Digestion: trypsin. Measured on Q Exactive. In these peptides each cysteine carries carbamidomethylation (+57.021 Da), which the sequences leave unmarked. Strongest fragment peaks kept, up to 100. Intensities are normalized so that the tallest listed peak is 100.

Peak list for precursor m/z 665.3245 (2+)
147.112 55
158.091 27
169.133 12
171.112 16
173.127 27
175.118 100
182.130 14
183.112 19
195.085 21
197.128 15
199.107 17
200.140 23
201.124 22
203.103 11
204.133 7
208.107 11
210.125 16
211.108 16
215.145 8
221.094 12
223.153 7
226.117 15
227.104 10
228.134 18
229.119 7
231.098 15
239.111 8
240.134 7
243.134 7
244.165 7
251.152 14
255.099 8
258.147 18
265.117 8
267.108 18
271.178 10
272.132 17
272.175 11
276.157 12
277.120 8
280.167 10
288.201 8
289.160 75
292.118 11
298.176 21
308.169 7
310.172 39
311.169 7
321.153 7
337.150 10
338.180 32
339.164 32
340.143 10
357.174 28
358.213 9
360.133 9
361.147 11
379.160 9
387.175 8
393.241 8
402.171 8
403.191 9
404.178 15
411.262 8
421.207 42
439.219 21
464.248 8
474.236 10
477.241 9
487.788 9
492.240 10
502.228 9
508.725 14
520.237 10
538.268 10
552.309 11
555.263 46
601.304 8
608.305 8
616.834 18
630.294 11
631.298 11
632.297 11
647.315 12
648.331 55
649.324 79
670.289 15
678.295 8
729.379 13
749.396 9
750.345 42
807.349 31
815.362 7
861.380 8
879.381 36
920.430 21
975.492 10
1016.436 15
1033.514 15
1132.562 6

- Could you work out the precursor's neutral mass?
  M = (m/z − 1.00728) × 2 = 1328.634 Da.

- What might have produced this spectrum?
  SLLHEGSESTNR
Assignment confidence: confident, 99%
Lower-ranked matches: none in contention

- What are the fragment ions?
  y1-NH3+	158.091
a2+	173.127
y1+	175.118
b2-H2O+	183.112
b2+	201.124
y2-NH3+	272.132
y2+	289.160
y4+	477.241
y9++	508.725
y7+	750.345
y8-H2O+	861.380
y8+	879.381
y9+	1016.436
Probable co-eluting peptide: TPVLLHDHNER [z=2] - b2+ 199.107, b3+ 298.176, b4+ 411.262, y4+ 555.263, y5+ 670.289, y6+ 807.349, y7+ 920.430, y8+ 1033.514